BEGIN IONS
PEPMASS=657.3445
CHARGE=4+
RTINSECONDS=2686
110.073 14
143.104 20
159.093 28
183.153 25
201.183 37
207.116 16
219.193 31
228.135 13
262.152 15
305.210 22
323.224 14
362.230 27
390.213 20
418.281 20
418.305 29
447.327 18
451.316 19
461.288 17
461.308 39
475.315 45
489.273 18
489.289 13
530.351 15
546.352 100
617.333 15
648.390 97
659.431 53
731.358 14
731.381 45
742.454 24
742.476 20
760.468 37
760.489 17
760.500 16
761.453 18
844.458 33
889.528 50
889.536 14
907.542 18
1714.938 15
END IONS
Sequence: (+304.21)-GLAITFVSSTADSEVLNQVQSR - secure
Mods: an iTRAQ 8-plex tag on the N-terminus | Elemental formula: C106[13C]7H188N31[15N]O39 | Mass error: -16.3 ppm | Measured neutral mass: 2625.349 Da | Order not fixed by the main ion series: V7-V15, S21-R22
Annotated peaks: {"262.152": "y2+", "390.213": "y3+", "489.273": "y4+", "617.333": "y5+", "731.381": "y6+", "844.458": "y7+", "362.230": "b1+", "475.315": "b2+", "546.352": "b3+", "659.431": "b4+", "760.489": "b5+", "907.542": "b6+", "742.476": "b5-H2O+", "889.536": "b6-H2O+", "447.327": "a2+", "228.135": "int(LN)", "305.210": "whole tag"}

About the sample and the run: In terms of species, the sample is from Arachis hypogaea. The sample: run type: fraction series; material: shell; extract: high-pH reversed-phase peptide fraction; itraq channels: mixed treatment conditions. Protease used: trypsin. Spectra were acquired on TripleTOF 5600.